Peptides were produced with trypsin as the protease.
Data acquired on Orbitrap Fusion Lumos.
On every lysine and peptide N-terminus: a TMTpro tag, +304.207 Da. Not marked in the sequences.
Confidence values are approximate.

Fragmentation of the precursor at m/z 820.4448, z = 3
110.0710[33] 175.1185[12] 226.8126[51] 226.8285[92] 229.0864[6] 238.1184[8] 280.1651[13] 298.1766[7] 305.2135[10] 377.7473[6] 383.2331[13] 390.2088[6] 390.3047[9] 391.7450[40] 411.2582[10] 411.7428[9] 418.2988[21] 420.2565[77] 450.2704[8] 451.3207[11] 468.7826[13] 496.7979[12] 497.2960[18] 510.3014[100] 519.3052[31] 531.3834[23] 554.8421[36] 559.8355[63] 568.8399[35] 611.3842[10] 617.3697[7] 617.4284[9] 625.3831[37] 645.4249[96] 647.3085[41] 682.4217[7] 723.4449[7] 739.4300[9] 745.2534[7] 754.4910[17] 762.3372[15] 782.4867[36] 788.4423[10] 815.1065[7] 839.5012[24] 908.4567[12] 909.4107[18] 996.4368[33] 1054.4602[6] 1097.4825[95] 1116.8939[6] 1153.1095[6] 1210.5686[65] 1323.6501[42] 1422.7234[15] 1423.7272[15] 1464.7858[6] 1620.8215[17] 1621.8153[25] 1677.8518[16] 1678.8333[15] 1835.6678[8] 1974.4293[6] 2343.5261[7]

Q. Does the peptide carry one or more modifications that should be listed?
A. No, none to report.

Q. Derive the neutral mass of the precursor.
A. It comes to 2458.313 Da, via (m/z − 1.00728) × 3.

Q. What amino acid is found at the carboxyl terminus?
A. Arginine, written R.

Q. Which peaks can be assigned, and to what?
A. y_1+ at 175.12, y_3+ at 390.21, y_5+ at 647.31, y_6+ at 762.34, y_7+ at 909.41, y_8+ at 996.44, y_9+ at 1097.48, y_10+ at 1210.57, y_11+ at 1323.65, y_12+ at 1422.72, y_14+ at 1620.82, y_15+ at 1677.85, b_1+ at 418.30, b_2+ at 531.38, b_3+ at 645.42, b_4+ at 782.49, b_4++ at 391.75, b_5+ at 839.50, b_5++ at 420.26, b_6++ at 468.78, b_7++ at 519.31, b_8++ at 568.84, b_9++ at 625.38, b_4-NH3++ at 383.23, b_5-NH3++ at 411.74, b_7-H2O++ at 510.30, b_8-H2O++ at 559.84, b_11-H2O++ at 723.44, a_1+ at 390.30, a_3+ at 617.43, a_4+ at 754.49, PTV-H2O internal at 280.17, PTV internal at 298.18, PTVL internal at 411.26, H immonium at 110.07, intact tag at 305.21, y_12+ 13C at 1423.73, y_14+ 13C at 1621.82

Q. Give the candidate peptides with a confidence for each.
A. LLNHGPTVLITSFDEQSQR [very high, 99%]

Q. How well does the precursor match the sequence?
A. A theoretical m/z of 820.4453 puts the error at -0.6 ppm.

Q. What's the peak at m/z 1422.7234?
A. Assignment for m/z 1422.7234: y_12+, i.e. the last 12 residues (VLITSFDEQSQR), charge 1+.

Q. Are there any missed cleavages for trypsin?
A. No missed sites.